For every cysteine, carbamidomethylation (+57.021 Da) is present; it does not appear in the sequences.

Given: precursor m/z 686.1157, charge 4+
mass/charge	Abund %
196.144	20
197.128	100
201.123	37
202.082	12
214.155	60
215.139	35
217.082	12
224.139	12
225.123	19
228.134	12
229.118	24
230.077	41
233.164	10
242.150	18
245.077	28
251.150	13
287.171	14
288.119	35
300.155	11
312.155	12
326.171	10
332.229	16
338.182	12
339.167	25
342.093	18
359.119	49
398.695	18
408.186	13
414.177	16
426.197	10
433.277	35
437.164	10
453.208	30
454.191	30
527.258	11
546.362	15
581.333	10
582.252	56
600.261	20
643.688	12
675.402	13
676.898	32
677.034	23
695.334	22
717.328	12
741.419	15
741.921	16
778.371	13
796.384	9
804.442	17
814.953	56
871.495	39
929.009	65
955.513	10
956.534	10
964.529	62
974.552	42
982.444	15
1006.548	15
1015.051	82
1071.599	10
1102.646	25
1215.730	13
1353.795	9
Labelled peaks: y_3 +GKK (332.229), y_4 +T (433.277), y_5 +I (546.362), y_6 +E (675.402), y_7 +E (804.442), y_9 +GL (974.552), y_10 +K (1102.646), y_11 +L (1215.730), y_12^2+ +H (676.898), y_13^2+ +E (741.419), y_14^2+ +F (814.953), y_15^2+ +I (871.495), y_15^3+ (581.333), y_16^2+ +D (929.009), y_17^2+ +A (964.529), y_18^2+ +T (1015.051), y_18^3+ (677.034), y_19^2+ +I (1071.599), b_2 +QI (242.150), b_5 +NDE (600.261), y_9-H2O (956.534), y_17-H2O^2+ (955.513), b_2-H2O (224.139), b_2-NH3 (225.123), b_3-H2O (338.182), b_3-NH3 (339.167), b_4-H2O (453.208), b_4-NH3 (454.191), b_5-H2O (582.252), b_6-H2O (695.334), b_7-H2O (796.384), b_9-H2O (982.444), a_2 (214.155), int IT-H2O (197.128), int DI-CO (201.123), int ND-CO (202.082), int IT (215.139), int DE-CO (217.082), int IN (228.134), int DI (229.118), int ND (230.077), int DE (245.077), int HL (251.150), int TGK (287.171), int TAD (288.119), int ADI (300.155), int NDE (359.119), int FEH (414.177), int IFEH (527.258), y_13^2+ isotope (741.921)
Putative peptide: QINDEITADIFEHLKGLEEITGKK (prob. 99%)
Molecular formula: C121H197N31O41; Theoretical neutral mass: 2740.4283 Da; Bonds covered: 17 of 23; Precursor neutral mass: 2740.434 Da

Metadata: Cleaved with trypsin. The instrument in this experiment was Q Exactive; ions were fragmented by HCD.